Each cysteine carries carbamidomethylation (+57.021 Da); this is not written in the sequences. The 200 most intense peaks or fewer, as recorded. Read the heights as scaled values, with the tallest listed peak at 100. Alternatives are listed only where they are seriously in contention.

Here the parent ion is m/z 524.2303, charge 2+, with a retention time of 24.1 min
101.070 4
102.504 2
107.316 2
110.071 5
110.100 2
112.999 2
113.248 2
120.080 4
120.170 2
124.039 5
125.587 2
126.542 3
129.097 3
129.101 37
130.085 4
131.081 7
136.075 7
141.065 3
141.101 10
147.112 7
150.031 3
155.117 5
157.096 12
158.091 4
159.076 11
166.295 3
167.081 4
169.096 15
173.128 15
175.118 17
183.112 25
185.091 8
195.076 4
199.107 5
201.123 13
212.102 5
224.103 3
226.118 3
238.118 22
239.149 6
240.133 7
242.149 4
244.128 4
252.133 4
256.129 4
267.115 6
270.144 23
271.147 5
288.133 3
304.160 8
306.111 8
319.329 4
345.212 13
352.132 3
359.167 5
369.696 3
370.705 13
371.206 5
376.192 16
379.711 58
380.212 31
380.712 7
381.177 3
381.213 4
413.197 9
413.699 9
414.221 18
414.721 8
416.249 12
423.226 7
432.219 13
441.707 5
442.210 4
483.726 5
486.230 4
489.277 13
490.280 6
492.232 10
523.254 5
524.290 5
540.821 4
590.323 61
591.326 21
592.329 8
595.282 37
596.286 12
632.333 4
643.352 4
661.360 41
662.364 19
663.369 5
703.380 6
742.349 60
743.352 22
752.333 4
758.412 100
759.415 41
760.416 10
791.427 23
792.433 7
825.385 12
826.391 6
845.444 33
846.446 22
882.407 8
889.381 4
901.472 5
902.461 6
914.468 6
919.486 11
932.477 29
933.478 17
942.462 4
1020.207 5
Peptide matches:
* TGM[+15.9949]FYQER (secure)
Mods: oxidation on M3 | Chemical formula: C45H66N12O15S | Calculated monoisotopic mass: 1046.4491 Da | Error: -2.9 ppm | Backbone bonds with an ion: 6 of 7 | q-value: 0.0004 | Neutral mass: 1046.446 Da | Order not fixed by the main ion series: T1-G2
Fragment ions:
| m/z | ion |
|---|---|
| 175.118 | y1+ |
| 304.160 | y2+ |
| 432.219 | y3+ |
| 595.282 | y4+ |
| 742.349 | y5+ |
| 889.381 | y6+ |
| 159.076 | b2+ |
| 306.111 | b3+ |
| 158.091 | y1-NH3+ |
| 825.385 | y6-CH4SO+ |
| 882.407 | y7-CH4SO+ |
| 141.065 | b2-H2O+ |
| 131.081 | a2+ |
| 492.232 | precursor-CH4SO++ |
| 101.070 | imm Q |
| 120.080 | imm F |
| 136.075 | imm Y |
| 596.286 | y4+ isotope |
| 743.352 | y5+ isotope |
| 826.391 | y6-CH4SO+ isotope |
Apparently also in the isolation window: LSSPATLNSR (2+), giving b2+ 201.123, y3+ 376.192, y4+ 489.277, y5+ 590.323, y6+ 661.360, y7+ 758.412, y8+ 845.444, y9+ 932.477

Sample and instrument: Sample organism: Flavobacterium johnsoniae UW101. Recorded for this sample: strain: UW101; extract: SDS-PAGE gel bands, trypsin digest. Protease used: trypsin. Source instrument: Orbitrap Fusion Lumos.